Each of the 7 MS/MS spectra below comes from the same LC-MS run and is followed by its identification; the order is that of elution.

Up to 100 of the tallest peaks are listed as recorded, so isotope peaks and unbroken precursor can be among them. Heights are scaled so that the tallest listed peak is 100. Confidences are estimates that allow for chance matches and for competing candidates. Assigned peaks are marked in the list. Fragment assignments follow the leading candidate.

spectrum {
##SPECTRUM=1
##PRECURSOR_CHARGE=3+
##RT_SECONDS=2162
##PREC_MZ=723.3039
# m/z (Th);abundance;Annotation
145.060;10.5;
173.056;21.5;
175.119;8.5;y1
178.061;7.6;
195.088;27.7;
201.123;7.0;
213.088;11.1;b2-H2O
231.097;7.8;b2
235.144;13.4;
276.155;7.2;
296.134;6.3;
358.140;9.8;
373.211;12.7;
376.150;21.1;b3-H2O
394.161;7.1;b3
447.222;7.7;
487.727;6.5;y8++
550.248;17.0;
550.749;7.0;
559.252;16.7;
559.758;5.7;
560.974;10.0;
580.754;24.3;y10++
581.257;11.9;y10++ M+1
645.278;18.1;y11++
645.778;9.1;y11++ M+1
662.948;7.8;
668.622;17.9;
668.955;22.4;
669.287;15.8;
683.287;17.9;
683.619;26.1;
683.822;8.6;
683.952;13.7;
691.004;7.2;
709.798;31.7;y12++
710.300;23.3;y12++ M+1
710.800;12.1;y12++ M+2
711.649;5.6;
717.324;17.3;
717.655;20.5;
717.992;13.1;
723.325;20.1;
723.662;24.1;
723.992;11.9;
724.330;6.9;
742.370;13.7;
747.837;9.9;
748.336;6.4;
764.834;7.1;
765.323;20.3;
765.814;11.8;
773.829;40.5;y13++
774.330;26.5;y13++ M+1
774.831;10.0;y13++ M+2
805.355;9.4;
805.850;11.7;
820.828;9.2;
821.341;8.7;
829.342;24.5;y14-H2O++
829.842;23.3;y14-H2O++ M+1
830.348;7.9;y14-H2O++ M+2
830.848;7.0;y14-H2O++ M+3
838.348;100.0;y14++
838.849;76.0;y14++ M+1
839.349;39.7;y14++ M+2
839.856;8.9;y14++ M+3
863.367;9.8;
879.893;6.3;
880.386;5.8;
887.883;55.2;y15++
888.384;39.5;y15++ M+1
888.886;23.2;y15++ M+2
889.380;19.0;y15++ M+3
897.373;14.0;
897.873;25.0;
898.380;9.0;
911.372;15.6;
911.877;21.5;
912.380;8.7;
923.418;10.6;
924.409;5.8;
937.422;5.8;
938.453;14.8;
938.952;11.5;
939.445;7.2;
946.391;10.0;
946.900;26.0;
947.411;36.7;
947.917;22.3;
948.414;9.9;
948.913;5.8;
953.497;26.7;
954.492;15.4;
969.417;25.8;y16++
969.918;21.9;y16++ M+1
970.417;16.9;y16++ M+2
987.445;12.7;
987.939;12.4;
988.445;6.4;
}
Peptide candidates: {"ETYVEQEQ[Deamidated]GENANDRNDR": "90%"}
Cleavages seen: 9 of 17
Measured neutral mass: 2166.890 Da
Order taken from the database: E1-T2, G9-E10, N11-D17

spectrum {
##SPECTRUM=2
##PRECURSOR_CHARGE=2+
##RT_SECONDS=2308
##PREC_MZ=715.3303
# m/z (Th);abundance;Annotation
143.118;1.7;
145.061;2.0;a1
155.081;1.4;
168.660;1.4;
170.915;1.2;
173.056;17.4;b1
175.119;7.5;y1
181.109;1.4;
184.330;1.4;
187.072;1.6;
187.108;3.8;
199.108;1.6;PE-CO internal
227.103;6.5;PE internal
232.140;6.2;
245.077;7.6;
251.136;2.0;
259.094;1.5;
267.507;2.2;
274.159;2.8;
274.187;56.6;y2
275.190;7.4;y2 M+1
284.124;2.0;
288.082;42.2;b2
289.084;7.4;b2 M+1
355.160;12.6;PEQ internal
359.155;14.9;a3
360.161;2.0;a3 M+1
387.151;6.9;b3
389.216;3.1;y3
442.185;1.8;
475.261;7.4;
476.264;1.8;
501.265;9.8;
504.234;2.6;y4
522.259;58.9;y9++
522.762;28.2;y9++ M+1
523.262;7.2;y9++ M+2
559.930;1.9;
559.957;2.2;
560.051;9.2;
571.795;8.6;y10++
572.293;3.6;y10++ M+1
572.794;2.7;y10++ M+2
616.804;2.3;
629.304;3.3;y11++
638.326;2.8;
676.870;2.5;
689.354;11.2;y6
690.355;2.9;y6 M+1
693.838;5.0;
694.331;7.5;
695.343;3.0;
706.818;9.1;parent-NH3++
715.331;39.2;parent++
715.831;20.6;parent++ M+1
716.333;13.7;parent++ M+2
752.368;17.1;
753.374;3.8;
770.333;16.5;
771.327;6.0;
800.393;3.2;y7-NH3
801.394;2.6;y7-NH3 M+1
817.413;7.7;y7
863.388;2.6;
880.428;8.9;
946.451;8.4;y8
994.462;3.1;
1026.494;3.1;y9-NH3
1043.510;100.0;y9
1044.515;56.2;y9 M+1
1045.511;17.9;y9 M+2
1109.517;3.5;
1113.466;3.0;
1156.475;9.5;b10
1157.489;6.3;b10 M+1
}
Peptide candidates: {"[Carbamyl]-EDVPEQGKDDVR": "99%"}
Cleavages seen: 10 of 11
Measured neutral mass: 1428.646 Da
Order taken from the database: G7-K8

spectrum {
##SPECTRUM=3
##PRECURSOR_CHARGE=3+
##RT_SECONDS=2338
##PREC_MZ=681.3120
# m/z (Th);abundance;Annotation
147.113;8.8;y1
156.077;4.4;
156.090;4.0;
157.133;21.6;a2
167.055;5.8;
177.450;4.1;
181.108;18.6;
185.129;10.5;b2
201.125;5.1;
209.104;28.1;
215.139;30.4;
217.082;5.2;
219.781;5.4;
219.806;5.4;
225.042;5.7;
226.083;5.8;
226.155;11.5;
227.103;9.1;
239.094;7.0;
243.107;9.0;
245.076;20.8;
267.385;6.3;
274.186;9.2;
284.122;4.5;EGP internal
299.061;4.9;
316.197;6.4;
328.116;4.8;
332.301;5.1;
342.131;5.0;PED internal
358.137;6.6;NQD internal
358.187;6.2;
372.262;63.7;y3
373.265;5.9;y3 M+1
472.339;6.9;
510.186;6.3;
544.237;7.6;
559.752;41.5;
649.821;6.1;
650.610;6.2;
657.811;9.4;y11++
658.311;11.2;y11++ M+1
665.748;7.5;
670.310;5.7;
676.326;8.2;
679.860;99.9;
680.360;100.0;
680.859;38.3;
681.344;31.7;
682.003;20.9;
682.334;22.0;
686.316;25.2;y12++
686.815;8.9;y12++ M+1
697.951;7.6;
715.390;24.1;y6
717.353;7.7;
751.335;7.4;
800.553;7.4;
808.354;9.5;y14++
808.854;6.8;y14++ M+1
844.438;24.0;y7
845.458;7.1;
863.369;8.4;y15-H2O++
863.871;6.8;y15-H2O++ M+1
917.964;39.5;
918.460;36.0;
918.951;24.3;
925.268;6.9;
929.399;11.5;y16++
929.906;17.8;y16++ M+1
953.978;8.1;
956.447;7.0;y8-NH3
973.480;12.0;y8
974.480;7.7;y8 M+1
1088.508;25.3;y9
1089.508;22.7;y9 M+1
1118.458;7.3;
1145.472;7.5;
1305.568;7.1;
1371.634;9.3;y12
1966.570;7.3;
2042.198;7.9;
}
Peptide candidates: {"LANQDEGPEDEEDEVPKK": "99%"}
Cleavages seen: 10 of 17
Measured neutral mass: 2040.914 Da
Order taken from the database: L1-A2, N3-Q4, D5-E6, P8-E9, D13-V15, P16-K17

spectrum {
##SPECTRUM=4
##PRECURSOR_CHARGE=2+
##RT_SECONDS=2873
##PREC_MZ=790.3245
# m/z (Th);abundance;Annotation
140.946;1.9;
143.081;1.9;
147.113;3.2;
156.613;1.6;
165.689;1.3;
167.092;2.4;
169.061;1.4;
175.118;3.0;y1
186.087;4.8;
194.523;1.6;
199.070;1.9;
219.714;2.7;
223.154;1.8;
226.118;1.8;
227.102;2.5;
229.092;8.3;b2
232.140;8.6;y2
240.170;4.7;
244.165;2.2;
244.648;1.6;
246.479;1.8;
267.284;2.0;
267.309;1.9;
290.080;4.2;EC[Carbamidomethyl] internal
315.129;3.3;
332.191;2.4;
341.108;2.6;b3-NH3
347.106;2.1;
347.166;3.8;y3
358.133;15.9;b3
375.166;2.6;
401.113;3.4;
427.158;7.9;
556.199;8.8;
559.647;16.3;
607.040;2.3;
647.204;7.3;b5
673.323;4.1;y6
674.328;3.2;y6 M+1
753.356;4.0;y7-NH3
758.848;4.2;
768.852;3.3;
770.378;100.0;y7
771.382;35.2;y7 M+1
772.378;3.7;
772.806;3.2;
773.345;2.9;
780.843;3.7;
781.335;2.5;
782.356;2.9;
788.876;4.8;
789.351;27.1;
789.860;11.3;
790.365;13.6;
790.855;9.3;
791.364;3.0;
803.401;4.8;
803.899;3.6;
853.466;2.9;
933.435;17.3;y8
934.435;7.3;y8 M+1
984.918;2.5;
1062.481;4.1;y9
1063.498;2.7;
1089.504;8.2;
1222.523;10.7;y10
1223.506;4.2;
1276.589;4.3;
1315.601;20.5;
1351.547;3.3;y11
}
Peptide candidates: {"[Carbamyl]-GQEC[Carbamidomethyl]EYPPTQDGR": "99%"}
Cleavages seen: 9 of 12
Measured neutral mass: 1578.634 Da
Order taken from the database: G1-Q2, P8-Q10

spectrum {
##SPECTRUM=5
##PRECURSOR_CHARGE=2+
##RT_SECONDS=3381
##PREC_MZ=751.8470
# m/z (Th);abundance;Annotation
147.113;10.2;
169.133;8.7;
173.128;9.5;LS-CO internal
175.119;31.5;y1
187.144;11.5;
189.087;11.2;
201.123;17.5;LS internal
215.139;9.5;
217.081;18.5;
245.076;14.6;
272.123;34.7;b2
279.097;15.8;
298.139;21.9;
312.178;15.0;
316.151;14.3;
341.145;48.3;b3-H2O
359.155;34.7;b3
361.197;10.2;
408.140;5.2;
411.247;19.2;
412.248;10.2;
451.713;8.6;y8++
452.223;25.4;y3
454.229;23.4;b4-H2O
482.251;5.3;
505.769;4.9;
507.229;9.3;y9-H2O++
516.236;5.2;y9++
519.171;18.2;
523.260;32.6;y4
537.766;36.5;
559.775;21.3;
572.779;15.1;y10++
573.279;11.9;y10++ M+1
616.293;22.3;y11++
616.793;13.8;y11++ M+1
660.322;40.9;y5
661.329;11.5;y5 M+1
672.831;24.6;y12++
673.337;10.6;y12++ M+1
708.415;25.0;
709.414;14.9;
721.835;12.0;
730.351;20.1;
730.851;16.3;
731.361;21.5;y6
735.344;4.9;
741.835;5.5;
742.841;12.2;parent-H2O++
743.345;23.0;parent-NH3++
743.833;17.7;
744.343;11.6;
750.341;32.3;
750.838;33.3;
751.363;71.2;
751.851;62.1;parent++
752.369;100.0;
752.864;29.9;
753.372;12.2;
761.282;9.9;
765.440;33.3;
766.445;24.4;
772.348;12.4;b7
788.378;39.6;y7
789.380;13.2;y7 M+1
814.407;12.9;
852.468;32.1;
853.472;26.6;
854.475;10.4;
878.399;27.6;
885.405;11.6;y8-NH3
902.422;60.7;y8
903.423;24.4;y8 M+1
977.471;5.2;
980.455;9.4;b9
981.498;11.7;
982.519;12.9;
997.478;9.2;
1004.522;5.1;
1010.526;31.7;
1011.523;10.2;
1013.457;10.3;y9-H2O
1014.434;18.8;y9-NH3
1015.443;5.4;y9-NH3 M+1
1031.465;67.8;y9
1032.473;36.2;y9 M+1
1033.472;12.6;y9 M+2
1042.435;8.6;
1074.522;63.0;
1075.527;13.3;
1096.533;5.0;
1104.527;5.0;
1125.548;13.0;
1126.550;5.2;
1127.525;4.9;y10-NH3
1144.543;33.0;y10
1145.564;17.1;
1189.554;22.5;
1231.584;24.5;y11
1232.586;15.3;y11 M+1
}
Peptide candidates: {"[Carbamyl]-DLSLENGAHAYNR": "90%"}
Cleavages seen: 11 of 12
Measured neutral mass: 1501.679 Da
Order taken from the database: Y11-N12

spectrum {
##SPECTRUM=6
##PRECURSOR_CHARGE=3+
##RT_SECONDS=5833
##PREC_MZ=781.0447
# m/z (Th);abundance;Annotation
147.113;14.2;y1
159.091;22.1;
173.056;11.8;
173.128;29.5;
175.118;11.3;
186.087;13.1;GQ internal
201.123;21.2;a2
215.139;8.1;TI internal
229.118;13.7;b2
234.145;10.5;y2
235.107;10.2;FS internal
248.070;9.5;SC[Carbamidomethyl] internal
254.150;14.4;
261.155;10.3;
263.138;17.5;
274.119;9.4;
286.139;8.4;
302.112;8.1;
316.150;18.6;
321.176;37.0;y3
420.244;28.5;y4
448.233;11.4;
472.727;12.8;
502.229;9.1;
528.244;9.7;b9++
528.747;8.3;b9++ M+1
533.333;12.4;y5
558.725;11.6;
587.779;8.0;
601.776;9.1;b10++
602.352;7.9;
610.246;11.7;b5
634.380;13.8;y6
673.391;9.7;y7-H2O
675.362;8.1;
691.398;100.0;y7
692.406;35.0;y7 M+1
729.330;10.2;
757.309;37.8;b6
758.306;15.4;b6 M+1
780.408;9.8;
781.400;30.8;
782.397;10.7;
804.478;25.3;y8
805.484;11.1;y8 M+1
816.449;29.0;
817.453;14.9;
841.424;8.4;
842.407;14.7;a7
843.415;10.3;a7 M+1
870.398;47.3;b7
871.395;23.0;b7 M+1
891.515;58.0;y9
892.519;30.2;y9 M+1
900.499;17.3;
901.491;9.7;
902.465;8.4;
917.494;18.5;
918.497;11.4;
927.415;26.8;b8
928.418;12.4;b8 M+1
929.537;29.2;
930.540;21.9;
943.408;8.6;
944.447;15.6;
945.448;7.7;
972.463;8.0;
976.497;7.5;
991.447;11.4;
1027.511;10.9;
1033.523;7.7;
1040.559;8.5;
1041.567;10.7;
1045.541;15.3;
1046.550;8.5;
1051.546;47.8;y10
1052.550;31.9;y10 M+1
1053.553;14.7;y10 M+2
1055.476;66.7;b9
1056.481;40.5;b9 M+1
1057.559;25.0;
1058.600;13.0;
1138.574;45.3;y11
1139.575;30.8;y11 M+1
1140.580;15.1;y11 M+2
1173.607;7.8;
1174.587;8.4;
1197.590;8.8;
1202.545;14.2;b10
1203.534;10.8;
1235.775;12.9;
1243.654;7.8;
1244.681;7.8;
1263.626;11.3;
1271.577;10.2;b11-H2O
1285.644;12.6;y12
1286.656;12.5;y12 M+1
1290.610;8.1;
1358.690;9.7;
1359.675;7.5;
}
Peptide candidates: {"LDEHDFLGQFSC[Carbamidomethyl]SLGTIVSSK isolated at M+1": "90%"}
Cleavages seen: 17 of 20
Measured neutral mass: 2340.112 Da (M+1 peak)
Order taken from the database: L1-D2, E3-D5

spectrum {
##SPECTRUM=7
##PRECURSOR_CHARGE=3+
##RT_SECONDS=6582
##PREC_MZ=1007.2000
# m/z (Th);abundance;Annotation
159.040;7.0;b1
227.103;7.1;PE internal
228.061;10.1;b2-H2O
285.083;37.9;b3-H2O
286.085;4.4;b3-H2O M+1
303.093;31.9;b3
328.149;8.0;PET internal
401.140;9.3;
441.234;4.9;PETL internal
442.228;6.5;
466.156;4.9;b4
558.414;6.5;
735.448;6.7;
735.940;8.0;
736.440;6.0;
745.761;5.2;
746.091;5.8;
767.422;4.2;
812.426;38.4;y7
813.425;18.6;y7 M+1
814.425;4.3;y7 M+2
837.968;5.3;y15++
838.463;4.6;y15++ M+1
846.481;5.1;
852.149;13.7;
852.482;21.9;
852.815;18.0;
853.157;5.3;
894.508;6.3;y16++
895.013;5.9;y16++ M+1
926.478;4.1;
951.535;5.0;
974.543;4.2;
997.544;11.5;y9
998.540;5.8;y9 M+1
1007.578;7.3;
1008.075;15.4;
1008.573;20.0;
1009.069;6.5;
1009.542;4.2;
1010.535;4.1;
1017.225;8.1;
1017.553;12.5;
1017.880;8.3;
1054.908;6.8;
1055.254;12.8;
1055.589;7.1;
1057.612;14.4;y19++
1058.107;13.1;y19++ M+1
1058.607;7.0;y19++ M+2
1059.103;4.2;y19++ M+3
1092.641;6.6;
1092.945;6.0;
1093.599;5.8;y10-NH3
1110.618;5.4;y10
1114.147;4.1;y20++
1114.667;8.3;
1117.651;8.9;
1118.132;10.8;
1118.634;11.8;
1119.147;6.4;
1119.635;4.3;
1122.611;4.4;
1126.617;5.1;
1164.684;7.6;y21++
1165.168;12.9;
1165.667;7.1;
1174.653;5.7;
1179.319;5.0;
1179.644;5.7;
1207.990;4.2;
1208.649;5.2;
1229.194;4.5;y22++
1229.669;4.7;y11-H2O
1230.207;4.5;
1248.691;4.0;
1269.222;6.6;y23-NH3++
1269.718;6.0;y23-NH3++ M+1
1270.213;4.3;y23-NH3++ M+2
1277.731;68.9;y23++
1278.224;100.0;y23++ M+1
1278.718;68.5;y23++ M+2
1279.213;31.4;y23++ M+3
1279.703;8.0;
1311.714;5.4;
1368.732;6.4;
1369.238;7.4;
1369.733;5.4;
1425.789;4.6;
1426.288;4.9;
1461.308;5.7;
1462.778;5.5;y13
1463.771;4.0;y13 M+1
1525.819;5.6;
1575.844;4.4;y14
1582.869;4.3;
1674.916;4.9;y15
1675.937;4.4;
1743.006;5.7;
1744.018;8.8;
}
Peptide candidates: {"[Carbamyl]-DSGYPETLVNLIVLSQHLGKPPEVTNR": "99%"}
Cleavages seen: 14 of 26
Measured neutral mass: 3018.578 Da
Order taken from the database: S2-G3, V9-L11, S15-H17, G19-K20, P21-R27

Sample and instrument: Material from Homo sapiens was analysed. Sample conditions: strain: NB4; material: cells; medium: RPMI-1640; method: label-free nanoLC-MS/MS, Q Exactive, Top10 HCD. Digestion protease: trypsin. Spectra were acquired by HCD fragmentation.